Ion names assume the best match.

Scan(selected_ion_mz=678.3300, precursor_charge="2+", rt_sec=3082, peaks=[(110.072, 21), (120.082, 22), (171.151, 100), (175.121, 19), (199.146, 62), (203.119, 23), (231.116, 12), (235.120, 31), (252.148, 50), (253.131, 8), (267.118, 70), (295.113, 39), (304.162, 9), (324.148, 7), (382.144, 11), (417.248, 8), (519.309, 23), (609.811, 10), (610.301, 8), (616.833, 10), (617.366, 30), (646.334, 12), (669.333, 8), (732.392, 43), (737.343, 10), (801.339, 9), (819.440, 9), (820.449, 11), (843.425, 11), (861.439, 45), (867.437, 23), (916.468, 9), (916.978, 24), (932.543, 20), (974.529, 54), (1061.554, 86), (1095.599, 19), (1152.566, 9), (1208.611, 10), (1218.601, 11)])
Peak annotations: 175.121 is y(1) +R; 304.162 is y(2) +E; 417.248 is y(3) +I; 617.366 is y(5) +SI; 732.392 is y(6) +D; 861.439 is y(7) +E; 974.529 is y(8) +L; 1061.554 is y(9) +S; 1208.611 is y(10) +F; 295.113 is b(2) +M(+15.99)F; 382.144 is b(3) +S; 843.425 is y(7)-H2O; 231.116 is b(2)-CH4SO; 267.118 is a(2); 646.334 is prec-CH4SO++; 669.333 is prec-H2O++; 120.082 is immonium F
Ranked matches:
1) M(+15.99)FSLEDSIIER | 0.90
Mods: oxidation on M1
Chemical formula: C58H94N14O21S
Calculated monoisotopic mass: 1354.6439 Da
Error: +1.2 ppm
Intensity explained: 49%
Backbone bonds with an ion: 9 of 10
Order not fixed by the main ion series: S7-I8

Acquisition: Origin (species): Homo sapiens. The experiment used HCD for fragmentation.